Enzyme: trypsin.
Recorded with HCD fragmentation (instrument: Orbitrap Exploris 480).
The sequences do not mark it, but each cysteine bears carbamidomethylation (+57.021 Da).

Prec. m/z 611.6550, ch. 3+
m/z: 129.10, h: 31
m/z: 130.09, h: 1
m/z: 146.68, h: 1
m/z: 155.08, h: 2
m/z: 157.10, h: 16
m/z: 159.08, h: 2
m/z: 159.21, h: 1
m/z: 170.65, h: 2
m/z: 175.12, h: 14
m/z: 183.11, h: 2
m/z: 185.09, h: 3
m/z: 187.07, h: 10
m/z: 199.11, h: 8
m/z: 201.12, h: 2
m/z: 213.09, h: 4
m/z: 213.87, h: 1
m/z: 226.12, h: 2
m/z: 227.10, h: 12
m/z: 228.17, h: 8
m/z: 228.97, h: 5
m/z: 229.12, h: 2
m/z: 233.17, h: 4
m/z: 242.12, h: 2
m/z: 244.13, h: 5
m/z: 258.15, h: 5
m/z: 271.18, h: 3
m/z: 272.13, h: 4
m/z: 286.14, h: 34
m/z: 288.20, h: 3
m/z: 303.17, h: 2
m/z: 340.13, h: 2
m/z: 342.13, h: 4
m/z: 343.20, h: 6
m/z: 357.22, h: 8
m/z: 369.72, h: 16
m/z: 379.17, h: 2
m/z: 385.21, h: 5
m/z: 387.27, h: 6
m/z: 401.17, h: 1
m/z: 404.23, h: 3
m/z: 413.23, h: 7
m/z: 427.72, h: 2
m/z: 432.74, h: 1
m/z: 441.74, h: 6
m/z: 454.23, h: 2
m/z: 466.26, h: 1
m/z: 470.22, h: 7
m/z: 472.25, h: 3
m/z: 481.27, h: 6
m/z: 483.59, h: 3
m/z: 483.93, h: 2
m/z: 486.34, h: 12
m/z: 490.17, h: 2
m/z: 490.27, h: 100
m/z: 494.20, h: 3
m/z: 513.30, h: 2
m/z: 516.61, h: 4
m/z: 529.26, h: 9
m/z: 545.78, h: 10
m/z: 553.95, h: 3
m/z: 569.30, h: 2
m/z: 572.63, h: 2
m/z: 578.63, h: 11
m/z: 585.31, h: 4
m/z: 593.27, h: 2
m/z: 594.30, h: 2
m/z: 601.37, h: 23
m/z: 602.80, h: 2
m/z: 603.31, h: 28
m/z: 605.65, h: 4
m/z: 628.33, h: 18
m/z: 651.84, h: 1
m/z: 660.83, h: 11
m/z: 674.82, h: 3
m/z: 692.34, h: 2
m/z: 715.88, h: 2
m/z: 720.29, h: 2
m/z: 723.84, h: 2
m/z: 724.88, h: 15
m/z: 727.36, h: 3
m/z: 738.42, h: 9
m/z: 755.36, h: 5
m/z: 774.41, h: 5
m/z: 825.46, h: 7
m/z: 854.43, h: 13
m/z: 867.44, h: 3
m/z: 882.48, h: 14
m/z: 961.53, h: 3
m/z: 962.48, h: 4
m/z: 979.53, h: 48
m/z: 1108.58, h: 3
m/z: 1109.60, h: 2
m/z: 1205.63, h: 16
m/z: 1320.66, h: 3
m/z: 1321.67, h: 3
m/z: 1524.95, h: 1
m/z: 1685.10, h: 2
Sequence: VGEVKDPEPGSHDVVIR - 99%
Elemental formula: C79H129N23O27; Error: +0.2 ppm; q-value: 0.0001; Observed mass: 1831.943 Da; Order taken from the database: none
Fragment assignments: a2 at 129.10; int. PG at 155.08; b2 at 157.10; int. GE-CO at 159.08; y1 at 175.12; int. DP-CO at 185.09; int. GE at 187.07; int. PE-CO at 199.11; int. EV-CO at 201.12; int. DP at 213.09; int. PE at 227.10; int. VK at 228.17; int. EV at 229.12; int. KD at 244.13; a3 at 258.15; y2-NH3 at 271.18; b3 at 286.14; y2 at 288.20; int. SHD at 340.13; int. DPE at 342.13; int. VKD at 343.20; a4 at 357.22; y6²⁺ at 369.72; int. PGSH at 379.17; b4 at 385.21; y3 at 387.27; y7-H2O²⁺ at 404.23; y7²⁺ at 413.23; b8²⁺ at 427.72; y8²⁺ at 441.74; int. KDPE at 470.22; y9-H2O²⁺ at 481.27; y4 at 486.34; y9²⁺ at 490.27; int. PGSHD at 494.20; b5 at 513.30; y14³⁺ at 516.61; y10-H2O²⁺ at 545.78; y16³⁺ at 578.63; y11-H2O²⁺ at 594.30; y5 at 601.37; y11²⁺ at 603.31; precursor-H2O³⁺ at 605.65; b6 at 628.33; y12²⁺ at 660.83; y13-H2O²⁺ at 715.88; b14²⁺ at 723.84; y13²⁺ at 724.88; y6 at 738.42; y14²⁺ at 774.41; y7 at 825.46; b8 at 854.43; y16²⁺ at 867.44; y8 at 882.48; y9-H2O at 961.53; y9 at 979.53; y10 at 1108.58; y11 at 1205.63; y12 at 1320.66; y12 13C at 1321.67